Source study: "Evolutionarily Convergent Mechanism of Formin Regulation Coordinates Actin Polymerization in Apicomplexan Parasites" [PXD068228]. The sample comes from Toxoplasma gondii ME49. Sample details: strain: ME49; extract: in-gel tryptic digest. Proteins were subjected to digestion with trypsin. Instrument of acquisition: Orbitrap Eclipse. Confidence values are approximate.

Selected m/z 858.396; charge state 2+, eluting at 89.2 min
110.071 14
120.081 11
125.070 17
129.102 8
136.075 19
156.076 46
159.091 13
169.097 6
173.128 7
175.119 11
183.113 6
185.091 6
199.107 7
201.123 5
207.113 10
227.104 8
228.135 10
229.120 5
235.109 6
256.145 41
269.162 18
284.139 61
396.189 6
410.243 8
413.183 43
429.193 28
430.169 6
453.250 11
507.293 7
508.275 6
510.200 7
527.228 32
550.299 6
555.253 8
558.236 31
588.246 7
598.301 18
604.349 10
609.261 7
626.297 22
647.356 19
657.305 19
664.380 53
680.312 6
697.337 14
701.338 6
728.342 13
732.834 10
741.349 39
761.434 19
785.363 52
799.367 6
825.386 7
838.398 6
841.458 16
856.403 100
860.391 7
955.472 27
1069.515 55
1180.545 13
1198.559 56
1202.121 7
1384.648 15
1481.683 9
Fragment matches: y1 +H at 156.076 | y2 +L at 269.162 | y3 +C[Carbamidomethyl] at 429.193 | y4 +E at 558.236 | y5 +V at 657.305 | y6 +A at 728.342 | y7 +G at 785.363 | y8 +A at 856.403 | y9 +V at 955.472 | y10 +N at 1069.515 | y11 +E at 1198.559 | y12 +W at 1384.648 | y13 +P at 1481.683 | y13++ at 741.349 | b2 +YA at 235.109 | b7 at 860.391 | y8-H2O at 838.398 | y11-H2O at 1180.545 | y13-NH3++ at 732.834 | a2 at 207.113 | int AP at 169.097 | int VE-CO at 201.123 | int VAG at 228.135 | int VE at 229.120 | int PW-CO at 256.145 | int PW at 284.139 | int PWE at 413.183 | int PWEN at 527.228 | int PWENV at 626.297 | int PWENVA at 697.337 | imm H at 110.071 | imm Y at 136.075 | imm W at 159.091
Match: YAPWENVAGAVEC[Carbamidomethyl]LH - almost certain, 99%
Theoretical neutral mass: 1714.7773 Da | Organism: Toxoplasma gondii